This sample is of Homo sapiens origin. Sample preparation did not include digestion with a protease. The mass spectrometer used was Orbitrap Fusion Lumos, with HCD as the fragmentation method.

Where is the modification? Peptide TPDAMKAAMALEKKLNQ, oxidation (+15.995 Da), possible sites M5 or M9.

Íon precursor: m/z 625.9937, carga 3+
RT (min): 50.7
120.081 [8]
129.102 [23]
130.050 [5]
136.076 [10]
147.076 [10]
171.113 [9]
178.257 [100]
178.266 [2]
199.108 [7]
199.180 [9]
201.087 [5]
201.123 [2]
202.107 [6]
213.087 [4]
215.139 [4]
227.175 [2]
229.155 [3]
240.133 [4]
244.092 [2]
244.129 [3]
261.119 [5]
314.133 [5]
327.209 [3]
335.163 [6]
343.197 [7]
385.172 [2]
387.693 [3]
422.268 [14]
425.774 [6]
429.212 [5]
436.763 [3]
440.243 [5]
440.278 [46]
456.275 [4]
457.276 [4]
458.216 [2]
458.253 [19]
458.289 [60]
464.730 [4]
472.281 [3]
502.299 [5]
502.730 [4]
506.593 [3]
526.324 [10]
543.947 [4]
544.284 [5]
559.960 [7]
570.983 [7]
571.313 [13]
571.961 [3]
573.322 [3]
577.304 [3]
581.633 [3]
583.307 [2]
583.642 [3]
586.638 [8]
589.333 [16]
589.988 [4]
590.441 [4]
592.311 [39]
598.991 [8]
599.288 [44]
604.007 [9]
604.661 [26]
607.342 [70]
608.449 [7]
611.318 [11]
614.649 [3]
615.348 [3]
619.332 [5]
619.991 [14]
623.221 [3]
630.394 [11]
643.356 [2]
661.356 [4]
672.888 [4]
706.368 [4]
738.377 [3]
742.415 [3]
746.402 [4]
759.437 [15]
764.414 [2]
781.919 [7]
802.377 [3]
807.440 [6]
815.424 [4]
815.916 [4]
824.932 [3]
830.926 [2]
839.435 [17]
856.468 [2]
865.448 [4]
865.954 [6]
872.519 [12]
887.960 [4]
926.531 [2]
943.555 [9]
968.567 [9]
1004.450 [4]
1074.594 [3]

The observation of y10²⁺ at 573.322, y12²⁺ at 672.888 and b8 at 802.377 is consistent with M5 and inconsistent with M9. The site is M5: TPDAM[+15.9949]KAAMALEKKLNQ.

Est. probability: 0.99
Fragment assignments:
147.08: y1
261.12: y2
502.30: y4
630.39: y5
759.44: y6
872.52: y7
436.76: y7²⁺
943.56: y8
472.28: y8²⁺
1074.59: y9
573.32: y10²⁺
672.89: y12²⁺
746.40: y13²⁺
781.92: y14²⁺
839.44: y15²⁺
559.96: y15³⁺
887.96: y16²⁺
592.31: y16³⁺
199.11: b2
314.13: b3
385.17: b4
802.38: b8
1004.45: b10
502.73: b10²⁺
865.45: b16²⁺
130.05: y1-NH3
244.09: y2-NH3
742.42: y6-NH3
926.53: y8-NH3
807.44: y15-CH4SO²⁺
830.93: y15-NH3²⁺
738.38: b8-CH4SO
171.11: a2
604.66: precursor-CH4SO³⁺
619.99: precursor-H2O³⁺
865.95: b16²⁺+i